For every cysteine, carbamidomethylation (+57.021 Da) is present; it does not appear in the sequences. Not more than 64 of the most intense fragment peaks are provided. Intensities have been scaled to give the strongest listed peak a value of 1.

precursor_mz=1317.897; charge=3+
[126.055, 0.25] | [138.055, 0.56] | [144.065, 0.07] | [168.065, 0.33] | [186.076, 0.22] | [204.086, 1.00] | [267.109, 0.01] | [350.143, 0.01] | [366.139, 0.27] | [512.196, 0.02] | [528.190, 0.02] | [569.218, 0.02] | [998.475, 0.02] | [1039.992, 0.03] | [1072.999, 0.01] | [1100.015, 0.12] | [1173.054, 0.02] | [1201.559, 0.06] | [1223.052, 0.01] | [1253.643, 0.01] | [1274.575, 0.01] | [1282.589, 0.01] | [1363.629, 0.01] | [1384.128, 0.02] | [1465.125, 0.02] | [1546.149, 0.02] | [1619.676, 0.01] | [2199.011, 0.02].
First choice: unassigned
Measured neutral mass: 3950.669 Da

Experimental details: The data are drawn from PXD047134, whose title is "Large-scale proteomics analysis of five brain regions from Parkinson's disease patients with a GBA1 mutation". The specimen is from Homo sapiens. The sample: material: brain tissue; clinical group: idiopathic Parkinson's disease. Cleaved with trypsin. Spectra from Q Exactive HF, fragmentation method HCD.